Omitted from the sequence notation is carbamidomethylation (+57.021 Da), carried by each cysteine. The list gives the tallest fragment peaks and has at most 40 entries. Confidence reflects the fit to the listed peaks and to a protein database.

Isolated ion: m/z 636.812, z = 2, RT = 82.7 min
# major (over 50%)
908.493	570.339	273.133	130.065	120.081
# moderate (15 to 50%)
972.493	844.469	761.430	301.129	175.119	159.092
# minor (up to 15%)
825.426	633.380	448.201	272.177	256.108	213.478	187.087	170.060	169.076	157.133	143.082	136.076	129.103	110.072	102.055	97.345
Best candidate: NWFQLYVM(+15.99)R (very likely)
Molecular formula: C60H85N15O14S
Calculated monoisotopic mass: 1271.6121 Da
Share of listed intensity explained: 61%
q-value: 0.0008
Observed mass: 1271.609 Da
Residues whose order the peaks leave open: N1-W2, Q4-M8
Fragment annotation: {"120.081": "F immonium", "136.076": "Y immonium", "159.092": "W immonium", "175.119": "y1", "273.133": "a2", "301.129": "b2", "448.201": "b3", "761.430": "y6-CH4SO", "825.426": "y6", "908.493": "y7-CH4SO", "972.493": "y7"}

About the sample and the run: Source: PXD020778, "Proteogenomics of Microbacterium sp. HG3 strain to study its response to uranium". The origin of the sample is Microbacterium sp. Recorded for this sample: strain: HG3. The peptides result from digestion with trypsin. Instrument = Q Exactive HF.